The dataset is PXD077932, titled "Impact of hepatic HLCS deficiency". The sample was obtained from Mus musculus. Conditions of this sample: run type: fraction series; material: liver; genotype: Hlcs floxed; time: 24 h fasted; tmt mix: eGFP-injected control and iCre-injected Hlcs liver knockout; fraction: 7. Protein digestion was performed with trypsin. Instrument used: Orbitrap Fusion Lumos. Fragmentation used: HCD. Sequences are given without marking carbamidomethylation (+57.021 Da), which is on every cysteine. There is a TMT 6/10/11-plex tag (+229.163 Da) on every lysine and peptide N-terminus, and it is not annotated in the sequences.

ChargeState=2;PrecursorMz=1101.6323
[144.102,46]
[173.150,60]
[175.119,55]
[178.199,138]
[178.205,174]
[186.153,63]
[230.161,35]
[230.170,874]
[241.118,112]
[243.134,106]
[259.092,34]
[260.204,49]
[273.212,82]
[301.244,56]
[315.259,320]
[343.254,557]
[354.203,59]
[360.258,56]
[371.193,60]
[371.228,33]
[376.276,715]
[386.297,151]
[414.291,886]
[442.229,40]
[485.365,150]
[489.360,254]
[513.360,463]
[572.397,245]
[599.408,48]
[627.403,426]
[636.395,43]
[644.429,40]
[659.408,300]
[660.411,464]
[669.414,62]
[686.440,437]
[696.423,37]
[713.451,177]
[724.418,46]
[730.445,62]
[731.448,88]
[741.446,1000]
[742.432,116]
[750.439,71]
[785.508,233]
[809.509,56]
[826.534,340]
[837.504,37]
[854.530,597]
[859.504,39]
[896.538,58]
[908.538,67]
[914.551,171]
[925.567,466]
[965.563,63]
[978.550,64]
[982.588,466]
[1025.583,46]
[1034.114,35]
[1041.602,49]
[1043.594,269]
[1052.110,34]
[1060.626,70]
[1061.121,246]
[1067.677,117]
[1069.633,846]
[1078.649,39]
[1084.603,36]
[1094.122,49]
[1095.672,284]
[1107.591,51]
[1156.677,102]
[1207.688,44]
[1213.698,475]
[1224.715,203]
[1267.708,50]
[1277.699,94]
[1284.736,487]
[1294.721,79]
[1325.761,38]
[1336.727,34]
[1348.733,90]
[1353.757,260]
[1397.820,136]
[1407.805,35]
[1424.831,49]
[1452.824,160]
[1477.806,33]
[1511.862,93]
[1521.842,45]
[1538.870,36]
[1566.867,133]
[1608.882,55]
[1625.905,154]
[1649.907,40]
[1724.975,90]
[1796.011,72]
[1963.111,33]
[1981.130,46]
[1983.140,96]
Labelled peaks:
376.276,y1
489.360,y2
636.395,y3
750.439,y4
978.550,y6
1107.591,y7
1277.699,y9
1348.733,y10
343.254,b1
414.291,b2
513.360,b3
627.403,b4
741.446,b5
854.530,b6
925.567,b7
982.588,b8
1095.672,b9
1224.715,b10
1353.757,b11
1452.824,b12
1566.867,b13
572.397,y3-CH4SO
686.440,y4-CH4SO
785.508,y5-CH4SO
914.551,y6-CH4SO
1043.594,y7-CH4SO
1156.677,y8-CH4SO
1213.698,y9-CH4SO
1284.736,y10-CH4SO
1397.820,y11-CH4SO
1511.862,y12-CH4SO
1625.905,y13-CH4SO
1724.975,y14-CH4SO
1796.011,y15-CH4SO
724.418,b5-NH3
837.504,b6-NH3
908.538,b7-NH3
965.563,b8-NH3
1078.649,b9-NH3
1207.688,b10-NH3
1336.727,b11-NH3
1649.907,b14-CH4SO
315.259,a1
386.297,a2
485.365,a3
599.408,a4
713.451,a5
826.534,a6
1067.677,a9
1325.761,a11
1424.831,a12
1538.870,a13
1069.633,precursor-CH4SO^2
243.134,internal IE
259.092,internal EE
371.193,internal AGIE
230.170,cleaved tag
Top candidate: LAVNNIAGIEEVNM(ox)IK
Chance of being right: 99%
Runners-up: none in contention
Mods: oxidation on M14; Elemental formula: C91[13C]8H170N22[15N]2O29S; Calculated mass: 2201.2495 Da; Matched intensity: 80%; Bonds covered: 15 of 15; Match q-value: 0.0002; Protein's organism: Mus musculus; Precursor neutral mass: 2201.250 Da; Order not fixed by the main ion series: none